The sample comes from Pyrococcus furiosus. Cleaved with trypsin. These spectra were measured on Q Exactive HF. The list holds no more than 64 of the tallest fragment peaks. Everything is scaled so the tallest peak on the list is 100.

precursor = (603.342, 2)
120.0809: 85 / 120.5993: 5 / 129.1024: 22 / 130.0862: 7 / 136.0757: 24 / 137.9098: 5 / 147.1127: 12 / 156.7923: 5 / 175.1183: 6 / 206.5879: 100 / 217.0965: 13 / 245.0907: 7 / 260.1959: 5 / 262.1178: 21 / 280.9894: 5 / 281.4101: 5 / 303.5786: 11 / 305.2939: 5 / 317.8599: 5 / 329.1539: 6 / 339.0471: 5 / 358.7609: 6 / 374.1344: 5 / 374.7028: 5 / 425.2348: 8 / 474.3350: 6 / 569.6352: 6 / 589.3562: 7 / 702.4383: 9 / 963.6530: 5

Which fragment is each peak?
  147.1127 y1
  260.1959 y2
  474.3350 y4
  589.3562 y5
  702.4383 y6
  262.1178 b2
  129.1024 y1-H2O
  130.0862 y1-NH3
  245.0907 b2-NH3
  374.1344 b3-NH3
  120.0809 imm. F

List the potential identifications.
FNEIIDLTLK 0.99

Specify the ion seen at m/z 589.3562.
For m/z 589.3562, the assignment is y5: the last 5 residues (DLTLK), charge 1+.